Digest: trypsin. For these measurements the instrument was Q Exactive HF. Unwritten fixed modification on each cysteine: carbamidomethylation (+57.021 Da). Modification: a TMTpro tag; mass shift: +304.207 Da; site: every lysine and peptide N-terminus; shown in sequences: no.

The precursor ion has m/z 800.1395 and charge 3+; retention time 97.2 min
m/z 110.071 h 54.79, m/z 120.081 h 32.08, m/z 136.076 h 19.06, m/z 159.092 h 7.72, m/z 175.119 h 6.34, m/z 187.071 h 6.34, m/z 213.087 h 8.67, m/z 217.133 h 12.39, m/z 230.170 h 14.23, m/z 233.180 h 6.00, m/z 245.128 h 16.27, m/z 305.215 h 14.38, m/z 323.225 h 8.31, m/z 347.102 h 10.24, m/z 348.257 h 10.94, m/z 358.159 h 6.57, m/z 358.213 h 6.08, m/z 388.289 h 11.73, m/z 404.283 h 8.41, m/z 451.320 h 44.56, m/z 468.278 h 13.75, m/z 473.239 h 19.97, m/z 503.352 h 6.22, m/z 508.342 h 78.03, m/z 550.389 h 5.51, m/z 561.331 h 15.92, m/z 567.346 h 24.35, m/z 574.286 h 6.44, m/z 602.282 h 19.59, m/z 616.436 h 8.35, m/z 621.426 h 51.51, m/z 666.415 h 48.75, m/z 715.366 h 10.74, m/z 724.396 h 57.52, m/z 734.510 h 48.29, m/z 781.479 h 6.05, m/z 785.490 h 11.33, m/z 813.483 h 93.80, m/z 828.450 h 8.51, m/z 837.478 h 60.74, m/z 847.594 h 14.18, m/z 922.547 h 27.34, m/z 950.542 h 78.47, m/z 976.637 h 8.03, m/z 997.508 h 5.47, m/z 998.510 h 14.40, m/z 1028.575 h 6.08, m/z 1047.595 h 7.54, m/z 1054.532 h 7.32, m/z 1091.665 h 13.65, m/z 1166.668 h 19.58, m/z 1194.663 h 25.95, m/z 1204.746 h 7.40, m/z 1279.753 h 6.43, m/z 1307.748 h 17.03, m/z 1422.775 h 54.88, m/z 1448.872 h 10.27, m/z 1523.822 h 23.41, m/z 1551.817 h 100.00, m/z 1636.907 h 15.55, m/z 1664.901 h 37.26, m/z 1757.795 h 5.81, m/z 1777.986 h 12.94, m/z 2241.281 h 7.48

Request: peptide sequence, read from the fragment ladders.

The precursor is at m/z 800.1395, its charge is 3+, and its neutral mass is 2397.397 Da.

The y series goes from the C-terminus, and its starting value is water plus a proton (19.018):
y1 451.320: +432.302 = K(+304.21)
y2 508.342: +57.022 = G
y3 621.426: +113.084 = L/I
y4 734.510: +113.084 = L/I
y5 847.594: +113.084 = L/I
y6 976.637: +129.043 = E
y7 1091.665: +115.028 = D
y8 1204.746: +113.081 = L/I
y10 1448.872: +244.126 = a gap consistent with F + P, or L/I + M
Interval from the last y ion to the full peptide (MH+): 949.53 = a gap (residues unknown)

b fragments, read from the N-terminus, starting with one proton (1.007):
b1 468.278: +467.271 = Y with the terminal +304.21
b2 567.346: +99.068 = V
b3 666.415: +99.069 = V
b4 813.483: +147.068 = F
b5 950.542: +137.059 = H
b6 1047.595: +97.053 = P
b7 1194.663: +147.068 = F
b8 1307.748: +113.085 = L/I
b9 1422.775: +115.027 = D
b10 1551.817: +129.042 = E
b11 1664.901: +113.084 = L/I
b12 1777.986: +113.085 = L/I
Gap from the last b ion to MH+ - H2O: 602.41 = a gap (residues unknown)

Assigned peptide YVVFHPFLDEILIGK, theoretical mass 2397.396 Da. The masses do not tell L from I, so that choice is not read from the ladders.

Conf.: 99%
Peaks accounted for: 451.32 (y1) | 508.34 (y2) | 621.43 (y3) | 734.51 (y4) | 847.59 (y5) | 976.64 (y6) | 1091.67 (y7) | 1204.75 (y8) | 1448.87 (y10) | 468.28 (b1) | 567.35 (b2) | 666.42 (b3) | 813.48 (b4) | 950.54 (b5) | 1047.60 (b6) | 1194.66 (b7) | 1307.75 (b8) | 1422.78 (b9) | 1551.82 (b10) | 1664.90 (b11) | 1777.99 (b12) | 785.49 (a4) | 922.55 (a5) | 1166.67 (a7) | 1279.75 (a8) | 1523.82 (a10) | 1636.91 (a11) | 217.13 (int(PF-CO)) | 245.13 (int(PF)) | 358.16 (int(LDE)) | 358.21 (int(PFL)) | 473.24 (int(PFLD)) | 602.28 (int(PFLDE)) | 715.37 (int(PFLDEI)) | 110.07 (immonium H) | 120.08 (immonium F) | 136.08 (immonium Y) | 305.22 (intact tag)